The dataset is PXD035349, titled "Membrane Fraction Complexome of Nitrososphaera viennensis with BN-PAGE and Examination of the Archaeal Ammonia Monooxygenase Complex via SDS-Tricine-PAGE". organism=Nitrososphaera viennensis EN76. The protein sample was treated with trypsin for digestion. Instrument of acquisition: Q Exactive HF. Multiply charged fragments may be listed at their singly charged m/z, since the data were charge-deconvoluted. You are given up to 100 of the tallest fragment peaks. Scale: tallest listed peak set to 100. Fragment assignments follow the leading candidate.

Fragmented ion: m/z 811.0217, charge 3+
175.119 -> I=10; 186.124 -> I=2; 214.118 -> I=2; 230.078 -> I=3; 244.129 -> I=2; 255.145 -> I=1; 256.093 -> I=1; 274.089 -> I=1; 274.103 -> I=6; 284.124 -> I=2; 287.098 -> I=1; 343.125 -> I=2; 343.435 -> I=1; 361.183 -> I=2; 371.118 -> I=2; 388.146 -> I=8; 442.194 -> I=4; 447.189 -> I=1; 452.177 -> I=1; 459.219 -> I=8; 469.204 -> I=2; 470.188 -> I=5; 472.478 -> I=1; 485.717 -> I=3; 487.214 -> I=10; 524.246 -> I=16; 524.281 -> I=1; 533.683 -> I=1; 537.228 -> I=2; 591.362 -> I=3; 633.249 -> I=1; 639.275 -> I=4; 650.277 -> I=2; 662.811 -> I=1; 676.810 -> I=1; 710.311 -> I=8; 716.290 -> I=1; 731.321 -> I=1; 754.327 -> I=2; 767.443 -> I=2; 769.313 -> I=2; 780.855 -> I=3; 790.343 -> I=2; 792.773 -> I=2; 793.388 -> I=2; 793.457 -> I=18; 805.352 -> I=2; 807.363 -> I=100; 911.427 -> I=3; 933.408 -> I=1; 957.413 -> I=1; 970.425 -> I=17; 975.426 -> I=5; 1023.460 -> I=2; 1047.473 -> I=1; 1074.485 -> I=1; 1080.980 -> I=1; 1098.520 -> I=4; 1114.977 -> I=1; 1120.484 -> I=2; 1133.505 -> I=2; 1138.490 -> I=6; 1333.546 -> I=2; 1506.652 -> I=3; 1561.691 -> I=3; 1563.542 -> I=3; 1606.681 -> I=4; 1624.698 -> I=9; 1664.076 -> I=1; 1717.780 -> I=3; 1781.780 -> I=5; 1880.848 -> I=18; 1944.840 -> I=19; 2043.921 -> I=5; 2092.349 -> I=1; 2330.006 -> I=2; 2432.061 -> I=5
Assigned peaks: {"175.12": "y1 +R", "361.18": "y3 +AD", "524.25": "y4 +Y", "639.28": "y5 +D", "710.31": "y6 +A", "807.36": "y7 +P", "970.43": "y8 +Y", "485.72": "y8(2+)", "1098.52": "y9 +K", "1781.78": "y14", "1944.84": "y15 +Y", "2043.92": "y16 +V", "2330.01": "y19 +GDN", "274.10": "b3 +TGD", "388.15": "b4 +N", "487.21": "b5 +V", "650.28": "b6 +Y", "1333.55": "b11", "731.32": "b12(2+) +K", "1624.70": "b13 +Y", "790.34": "y7-NH3", "256.09": "b3-H2O", "371.12": "b4-NH3", "469.20": "b5-H2O", "470.19": "b5-NH3", "633.25": "b6-NH3", "1606.68": "b13-H2O", "459.22": "a5", "805.35": "precursor-NH3(3+)", "186.12": "internal NV-CO", "214.12": "internal NV", "230.08": "internal DN", "244.13": "internal DK", "284.12": "internal PAD", "287.10": "internal GDN", "447.19": "internal YPAD"}
Putative peptide: TGDNVYM[+31.9898]KYNDKYPADYADR (70%)